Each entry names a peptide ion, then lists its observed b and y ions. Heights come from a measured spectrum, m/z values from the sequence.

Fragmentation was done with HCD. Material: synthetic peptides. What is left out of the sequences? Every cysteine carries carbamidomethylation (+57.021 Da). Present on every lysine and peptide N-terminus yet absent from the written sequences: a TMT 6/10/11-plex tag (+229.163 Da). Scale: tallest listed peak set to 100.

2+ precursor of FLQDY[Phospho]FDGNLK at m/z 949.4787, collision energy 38
376.2757 79 y1
377.2386 100 b1
489.3598 27 y2
490.3227 48 b2
603.4027 9 y3
618.3813 29 b3
660.4242 94 y4
733.4082 59 b4
775.4511 20 y5
922.5195 9 y6
976.4379 10 b5
1123.5062 4 b6
1165.5492 9 y7
1238.5332 15 b7
1280.5762 5 y8
1295.5547 1 b8
1409.5977 5 b9
1521.7188 3 y10
1522.6816 6 b10

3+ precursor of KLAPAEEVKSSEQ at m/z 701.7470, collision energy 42
147.0764 14 y1
276.1190 1 y2
294.2177 63 b1++
350.7597 84 b2++
386.2783 100 b3++
434.8047 9 b4++
470.3232 24 b5++
534.8445 32 b6++
587.4281 46 b1
599.3658 44 b7++
648.9000 7 b8++
666.8459 3 y10++
700.5121 25 b2
702.3644 10 y11++
771.5493 29 b3
807.4410 23 y5
827.5290 3 b9++
906.5094 10 y6
1035.5520 7 y7
1068.6818 5 b6
1164.5946 4 y8
1197.7244 9 b7
1235.6317 4 y9
1296.7927 3 b8
1332.6844 12 y10
1403.7216 3 y11
1516.8057 2 y12

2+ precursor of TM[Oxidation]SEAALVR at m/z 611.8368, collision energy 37
175.1190 100 y1
274.1874 6 y2
331.2179 23 b1
387.2714 3 y3
458.3085 5 y4
478.2533 3 b2
529.3456 36 y5
565.2853 2 b3
658.3882 15 y6
694.3279 10 b4
745.4203 19 y7
765.3651 14 b5
836.4022 36 b6
892.4557 3 y8
949.4862 25 b7
1048.5546 7 b8